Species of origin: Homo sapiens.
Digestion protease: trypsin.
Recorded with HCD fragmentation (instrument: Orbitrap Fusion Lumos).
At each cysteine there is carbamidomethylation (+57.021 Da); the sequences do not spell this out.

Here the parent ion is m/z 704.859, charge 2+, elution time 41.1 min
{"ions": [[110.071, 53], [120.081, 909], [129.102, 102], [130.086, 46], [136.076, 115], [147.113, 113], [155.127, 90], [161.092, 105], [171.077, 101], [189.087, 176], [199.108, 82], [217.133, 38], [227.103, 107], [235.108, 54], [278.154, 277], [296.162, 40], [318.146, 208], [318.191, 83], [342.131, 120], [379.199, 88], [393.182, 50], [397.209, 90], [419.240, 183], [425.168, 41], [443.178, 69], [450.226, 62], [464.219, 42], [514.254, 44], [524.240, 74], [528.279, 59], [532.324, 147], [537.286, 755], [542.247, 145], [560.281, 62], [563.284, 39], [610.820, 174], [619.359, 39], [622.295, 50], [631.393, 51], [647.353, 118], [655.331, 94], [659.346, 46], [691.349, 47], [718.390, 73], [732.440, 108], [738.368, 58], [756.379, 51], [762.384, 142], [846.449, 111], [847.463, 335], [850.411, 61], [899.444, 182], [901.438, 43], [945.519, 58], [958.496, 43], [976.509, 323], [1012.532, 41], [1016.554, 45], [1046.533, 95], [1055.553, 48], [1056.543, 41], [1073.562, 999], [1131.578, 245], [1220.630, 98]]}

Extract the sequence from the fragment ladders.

The precursor's neutral mass is 1407.703 Da, given m/z 704.859 and charge 2+.

Start at 19.018 (water plus a proton) and follow the y series from the C-terminus:
y1 155.127: +136.109 = K(+8.01)
y2 318.191: +163.064 = Y
y3 419.240: +101.049 = T
y4 532.324: +113.084 = L/I
y5 631.393: +99.069 = V
y6 732.440: +101.047 = T
y7 847.463: +115.023 = D
y8 976.509: +129.046 = E
y9 1073.562: +97.053 = P
y10 1220.630: +147.068 = F
What is left from the last y ion to MH+: 188.08 = maybe G + M, or S + T; order not shown

Partial sequence: [188.08]FPEDTVLTYK(+8.01). L is written for L/I.

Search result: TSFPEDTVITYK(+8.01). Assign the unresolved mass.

- TS: calculated 188.080, observed 188.08
Total: 1407.701 Da calculated, 1407.703 Da from the precursor.

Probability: 99%
Explained peaks:
1073.56: y9
120.08: imm(F)
537.29: y9²⁺
847.46: y7
976.51: y8
318.15: b3-H2O
419.24: y3
189.09: b2
610.82: y10²⁺
532.32: y4
542.25: PEDTV internal
342.13: PED internal
136.08: imm(Y)
732.44: y6
227.10: PE internal
161.09: a2
171.08: b2-H2O
1220.63: y10
655.33: PEDTVI internal
155.13: y1
318.19: y2
199.11: PE-CO internal
443.18: PEDT internal
528.28: y9-H2O²⁺
235.11: SF internal
631.39: y5
1055.55: y9-H2O
958.50: y8-H2O
1056.54: y9-NH3